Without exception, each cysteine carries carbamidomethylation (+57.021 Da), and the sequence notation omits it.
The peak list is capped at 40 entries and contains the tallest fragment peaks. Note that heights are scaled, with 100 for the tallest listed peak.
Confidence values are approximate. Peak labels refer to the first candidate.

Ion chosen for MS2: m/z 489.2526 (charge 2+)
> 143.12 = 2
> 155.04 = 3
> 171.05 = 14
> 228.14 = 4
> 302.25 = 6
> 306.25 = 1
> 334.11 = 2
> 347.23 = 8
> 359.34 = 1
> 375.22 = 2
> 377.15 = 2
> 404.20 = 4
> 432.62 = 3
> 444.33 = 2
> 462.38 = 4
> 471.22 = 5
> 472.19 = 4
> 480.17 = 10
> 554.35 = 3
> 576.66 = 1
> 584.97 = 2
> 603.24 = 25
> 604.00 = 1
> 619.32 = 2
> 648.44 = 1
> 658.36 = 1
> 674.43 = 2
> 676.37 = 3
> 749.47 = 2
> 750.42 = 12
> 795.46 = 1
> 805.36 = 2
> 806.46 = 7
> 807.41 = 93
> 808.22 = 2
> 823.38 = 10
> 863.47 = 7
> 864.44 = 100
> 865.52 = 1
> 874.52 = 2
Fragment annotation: 155.04 is y1; 302.25 is y2; 603.24 is y4; 750.42 is y5; 807.41 is y6; 404.20 is y6++; 864.44 is y7; 432.62 is y7++; 171.05 is b2; 228.14 is b3; 375.22 is b4; 676.37 is b6; 823.38 is b7; 471.22 is y3-NH3; 658.36 is b6-H2O; 805.36 is b7-H2O; 347.23 is a4; 480.17 is precursor-H2O++; 808.22 is y6 isotope; 865.52 is y7 isotope
Best hit: LGGFDWFK[+8.0142] - almost certain, 99%
Theoretical neutral mass: 976.4898 Da
Bonds covered: 6 of 7
From protein: Cell division protein FtsA (ftsA, P63764)
Precursor neutral mass: 976.491 Da

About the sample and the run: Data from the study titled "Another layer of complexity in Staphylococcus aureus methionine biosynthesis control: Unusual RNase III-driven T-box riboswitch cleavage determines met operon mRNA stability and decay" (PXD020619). organism=Staphylococcus aureus subsp. aureus str. Newman. The enzyme used for digestion was trypsin. The peptide ions were fragmented by CID. Fragment tolerance: 0.5 m/z.